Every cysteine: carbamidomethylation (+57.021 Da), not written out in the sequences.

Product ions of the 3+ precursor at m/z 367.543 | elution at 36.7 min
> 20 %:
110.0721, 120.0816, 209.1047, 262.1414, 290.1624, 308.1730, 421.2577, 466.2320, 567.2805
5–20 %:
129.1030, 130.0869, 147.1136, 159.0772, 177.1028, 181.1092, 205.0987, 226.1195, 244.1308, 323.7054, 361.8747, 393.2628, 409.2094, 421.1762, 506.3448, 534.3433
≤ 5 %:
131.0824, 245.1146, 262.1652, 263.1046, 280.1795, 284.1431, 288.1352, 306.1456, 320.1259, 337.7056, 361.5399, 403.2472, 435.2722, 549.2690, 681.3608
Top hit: HAVLITGFDK, probability 99%
Intensity explained: 96%; Backbone bonds with an ion: 8 of 9; Species: Homo sapiens; Neutral mass: 1099.607 Da; Order not shown by the fragments: H1-A2
Fragment annotation:
110.0721 immonium H
120.0816 immonium F
129.1030 y1-H2O
130.0869 y1-NH3
131.0824 TG-CO internal
147.1136 y1
159.0772 TG internal
177.1028 GF-CO internal
181.1092 a2
205.0987 GF internal
209.1047 b2
244.1308 y2-H2O
245.1146 y2-NH3
262.1414 y2
263.1046 FD internal
280.1795 a3
284.1431 y5 2+
288.1352 TGF-H2O internal
290.1624 b3-H2O
306.1456 TGF internal
308.1730 b3
320.1259 GFD internal
337.7056 b7-H2O 2+
361.5399 precursor-H2O 3+
393.2628 a4
403.2472 b4-H2O
409.2094 y3
421.1762 TGFD internal
421.2577 b4
466.2320 y4
506.3448 a5
534.3433 b5
549.2690 y5-H2O
567.2805 y5

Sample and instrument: The sample under study is from Homo sapiens. Fragmentation used: HCD.